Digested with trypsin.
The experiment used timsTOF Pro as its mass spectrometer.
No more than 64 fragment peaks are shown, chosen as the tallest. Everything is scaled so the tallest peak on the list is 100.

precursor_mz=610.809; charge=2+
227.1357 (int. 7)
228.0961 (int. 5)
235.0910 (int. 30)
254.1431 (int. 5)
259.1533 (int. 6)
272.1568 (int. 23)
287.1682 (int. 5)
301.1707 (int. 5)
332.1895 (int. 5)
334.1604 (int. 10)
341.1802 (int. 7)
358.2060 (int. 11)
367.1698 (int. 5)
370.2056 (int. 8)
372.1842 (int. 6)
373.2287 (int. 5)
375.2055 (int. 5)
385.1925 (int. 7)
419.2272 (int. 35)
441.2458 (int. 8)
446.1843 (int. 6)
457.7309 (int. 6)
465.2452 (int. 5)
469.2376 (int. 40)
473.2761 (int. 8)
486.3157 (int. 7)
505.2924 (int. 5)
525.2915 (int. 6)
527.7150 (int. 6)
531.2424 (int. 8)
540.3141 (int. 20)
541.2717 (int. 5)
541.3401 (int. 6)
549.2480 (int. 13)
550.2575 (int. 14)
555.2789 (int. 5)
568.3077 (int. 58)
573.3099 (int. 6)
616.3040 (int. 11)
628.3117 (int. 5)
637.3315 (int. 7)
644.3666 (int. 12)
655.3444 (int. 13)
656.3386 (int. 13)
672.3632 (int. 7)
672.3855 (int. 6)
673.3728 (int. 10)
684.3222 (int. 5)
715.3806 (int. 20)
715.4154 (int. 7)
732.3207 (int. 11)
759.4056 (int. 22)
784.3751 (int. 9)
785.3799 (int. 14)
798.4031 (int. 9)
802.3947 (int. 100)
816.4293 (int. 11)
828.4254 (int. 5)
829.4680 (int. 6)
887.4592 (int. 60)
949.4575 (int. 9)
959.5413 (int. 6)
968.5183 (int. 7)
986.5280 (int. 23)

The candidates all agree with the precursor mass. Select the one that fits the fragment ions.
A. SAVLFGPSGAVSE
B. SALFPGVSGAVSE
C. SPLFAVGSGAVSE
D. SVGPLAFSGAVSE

The answer is B.

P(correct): 99%
Annotated peaks:
y2 235.0910
y3 334.1604
y6 549.2480
y9 802.3947
y10 949.4575
b3 272.1568
b4 419.2272
b6 573.3099
b7 672.3632
b8 759.4056
b9 816.4293
b10 887.4592
b11 986.5280
y6-H2O 531.2424
y9-H2O 784.3751
b9-H2O 798.4031
b11-H2O 968.5183
internal PGVS 341.1802
internal PGVSGA 469.2376